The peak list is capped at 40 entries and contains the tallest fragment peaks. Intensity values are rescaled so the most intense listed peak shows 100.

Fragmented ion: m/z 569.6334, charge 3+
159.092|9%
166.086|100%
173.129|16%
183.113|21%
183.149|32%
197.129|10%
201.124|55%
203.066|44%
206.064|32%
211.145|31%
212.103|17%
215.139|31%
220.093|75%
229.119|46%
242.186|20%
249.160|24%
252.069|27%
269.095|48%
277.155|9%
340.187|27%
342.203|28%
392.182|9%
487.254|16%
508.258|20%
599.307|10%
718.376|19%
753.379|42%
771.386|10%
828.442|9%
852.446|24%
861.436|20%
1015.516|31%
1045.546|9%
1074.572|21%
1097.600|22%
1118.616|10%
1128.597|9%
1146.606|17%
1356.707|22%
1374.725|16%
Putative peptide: LDIYVWRGAQATLSN
ID confidence: very likely
Modified residues: none; Chemical formula: C77H119N21O23; Monoisotopic mass: 1705.8788 Da; Precursor error: -0.2 ppm; Protein: Protein flightless-1 homolog (Flii, Q9JJ28); Location: 654-668; Species: Mus musculus; Measured neutral mass: 1705.878 Da
Fragment annotation:
220.093  y2
229.119  b2
342.203  b3
1074.572  b9
1374.725  b12
203.066  y2-NH3
487.254  b4-H2O
1356.707  b12-H2O
201.124  a2
392.182  internal DIY
159.092  immonium W

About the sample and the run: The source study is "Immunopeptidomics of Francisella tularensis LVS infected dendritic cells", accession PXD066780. Undigested sample; no protease applied. MS instrument: Q Exactive.